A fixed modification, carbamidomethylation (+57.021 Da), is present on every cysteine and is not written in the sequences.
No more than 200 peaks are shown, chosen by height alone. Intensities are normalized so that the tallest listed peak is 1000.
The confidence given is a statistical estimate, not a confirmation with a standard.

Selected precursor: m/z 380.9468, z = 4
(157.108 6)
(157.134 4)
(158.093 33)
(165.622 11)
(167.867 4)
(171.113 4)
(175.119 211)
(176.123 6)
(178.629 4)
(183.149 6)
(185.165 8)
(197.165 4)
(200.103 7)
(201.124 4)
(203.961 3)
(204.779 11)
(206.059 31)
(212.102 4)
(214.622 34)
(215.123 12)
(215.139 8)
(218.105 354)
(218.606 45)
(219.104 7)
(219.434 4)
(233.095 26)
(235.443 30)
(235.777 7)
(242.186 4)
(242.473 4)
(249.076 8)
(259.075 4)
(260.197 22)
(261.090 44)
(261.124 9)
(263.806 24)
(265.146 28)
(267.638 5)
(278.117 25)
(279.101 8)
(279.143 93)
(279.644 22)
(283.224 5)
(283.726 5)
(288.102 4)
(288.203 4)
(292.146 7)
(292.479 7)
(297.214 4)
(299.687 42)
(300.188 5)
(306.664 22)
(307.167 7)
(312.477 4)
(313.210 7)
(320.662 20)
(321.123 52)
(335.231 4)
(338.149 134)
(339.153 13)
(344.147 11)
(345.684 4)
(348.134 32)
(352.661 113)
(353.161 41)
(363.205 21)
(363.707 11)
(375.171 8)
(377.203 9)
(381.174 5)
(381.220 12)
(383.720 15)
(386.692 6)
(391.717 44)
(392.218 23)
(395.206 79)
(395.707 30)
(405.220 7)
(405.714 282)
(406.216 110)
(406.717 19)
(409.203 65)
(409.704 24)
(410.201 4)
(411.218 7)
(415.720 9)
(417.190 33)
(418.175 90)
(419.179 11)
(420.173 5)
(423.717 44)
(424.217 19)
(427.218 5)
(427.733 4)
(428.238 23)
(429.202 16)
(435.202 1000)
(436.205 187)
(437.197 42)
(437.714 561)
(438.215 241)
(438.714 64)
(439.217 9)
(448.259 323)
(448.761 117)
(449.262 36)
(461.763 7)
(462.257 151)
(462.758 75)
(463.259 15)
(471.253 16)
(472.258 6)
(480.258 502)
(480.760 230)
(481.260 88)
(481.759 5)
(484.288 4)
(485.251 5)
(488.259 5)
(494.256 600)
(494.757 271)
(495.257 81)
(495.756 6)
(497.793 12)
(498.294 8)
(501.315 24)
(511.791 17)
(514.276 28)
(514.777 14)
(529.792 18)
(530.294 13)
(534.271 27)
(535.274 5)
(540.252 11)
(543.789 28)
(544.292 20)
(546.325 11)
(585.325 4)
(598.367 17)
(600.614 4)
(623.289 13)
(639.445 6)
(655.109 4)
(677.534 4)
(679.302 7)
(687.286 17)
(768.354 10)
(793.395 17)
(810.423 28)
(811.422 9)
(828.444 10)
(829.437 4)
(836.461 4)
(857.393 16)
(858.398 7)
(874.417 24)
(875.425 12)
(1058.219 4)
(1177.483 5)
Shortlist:
* RRDEM(ox)LGLVPM(diox)R 90%
Mods: oxidation on M5 and dioxidation on M11
Monoisotopic mass: 1519.7599 Da
Explained intensity: 61%
Cleavages seen: 10 of 11
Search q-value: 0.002
Protein match: DNA repair protein RAD50 (RAD50, Q92878)
Measured neutral mass: 1519.758 Da
Ions assigned: 435.20 = y3, 494.26 = b8++, 437.71 = b7++, 218.11 = y3++, 494.76 = b8++ isotope, 438.22 = b7++ isotope, 175.12 = y1, 436.21 = y3 isotope, 338.15 = y2, 352.66 = b5++, 279.14 = b4++, 418.18 = y3-NH3, 495.26 = b8++ 2nd isotope, 409.20 = b6++, 438.71 = b7++ 2nd isotope, 321.12 = y2-NH3, 218.61 = y3++ isotope, 261.09 = PM(diox) internal, 353.16 = b5++ isotope, 214.62 = b3++, 417.19 = y3-H2O, 158.09 = y1-NH3, 235.44 = b5+++, 543.79 = b9++, 810.42 = b7-CH4SO, 534.27 = y4, 233.10 = PM(diox)-CO internal, 874.42 = b7, 409.70 = b6++ isotope, 428.24 = b3, 279.64 = b4++ isotope, 544.29 = b9++ isotope, 687.29 = b5-NH3, 429.20 = b7-NH3++, 857.39 = b7-NH3, 339.15 = y2 isotope, 875.43 = b7 isotope, 215.12 = b3++ isotope, 540.25 = b4-NH3, 419.18 = y3-NH3 isotope, 344.15 = b5-NH3++, 811.42 = b7-CH4SO isotope, 439.22 = b7++ 3rd isotope, 235.78 = b5+++ isotope, 313.21 = b2, 292.48 = b7+++ isotope, 292.15 = b7+++, 858.40 = b7-NH3 isotope, 495.76 = b8++ 3rd isotope, 157.11 = b2++, 176.12 = y1 isotope, 485.25 = b8-H2O++, 267.64 = y4++, 535.27 = y4 isotope, 171.11 = LG internal

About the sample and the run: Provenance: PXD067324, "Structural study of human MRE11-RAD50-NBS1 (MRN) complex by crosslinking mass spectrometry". Sample from Homo sapiens. Recorded for this sample: material: purified recombinant MRN complex with ATM and DNA; strain: Expi293F (expression host); treatment: BS3 crosslinking with 80 bp dsDNA, ATP and ATM; extract: in-gel trypsin digest. Peptides were generated by digestion with trypsin. Instrument of acquisition: Orbitrap Exploris 480. Where isotope peaks gave a fragment's charge, it was converted to its singly charged m/z.